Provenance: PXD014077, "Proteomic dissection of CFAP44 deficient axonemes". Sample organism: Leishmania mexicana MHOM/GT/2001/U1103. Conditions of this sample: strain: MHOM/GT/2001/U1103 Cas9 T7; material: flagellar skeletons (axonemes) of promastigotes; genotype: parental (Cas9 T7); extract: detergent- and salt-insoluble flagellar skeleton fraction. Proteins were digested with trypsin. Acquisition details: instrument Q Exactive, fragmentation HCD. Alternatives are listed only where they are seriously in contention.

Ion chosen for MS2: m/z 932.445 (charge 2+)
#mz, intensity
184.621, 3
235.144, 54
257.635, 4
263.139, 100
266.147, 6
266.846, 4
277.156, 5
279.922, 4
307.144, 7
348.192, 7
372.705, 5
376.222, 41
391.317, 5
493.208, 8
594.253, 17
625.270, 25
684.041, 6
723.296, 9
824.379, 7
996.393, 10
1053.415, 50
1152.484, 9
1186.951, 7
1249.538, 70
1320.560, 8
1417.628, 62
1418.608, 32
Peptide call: VYLAPAPVGGSEETGEC[Carbamidomethyl]K
How sure: near certain
Mods: carbamidomethylation on C17; Monoisotopic mass: 1862.8720 Da; Backbone bonds with an ion: 12 of 17; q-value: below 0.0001
Interpreted peaks: 263.139 [b2]; 1249.538 [y12]; 1417.628 [y14]; 235.144 [a2]; 1053.415 [y10]; 376.222 [b3]; 625.270 [y12++]; 594.253 [y5]; 996.393 [y9]; 1152.484 [y11]; 723.296 [y6]; 493.208 [y4]; 1320.560 [y13]; 348.192 [int(YLA)]; 307.144 [y2]; 277.156 [int(YL)]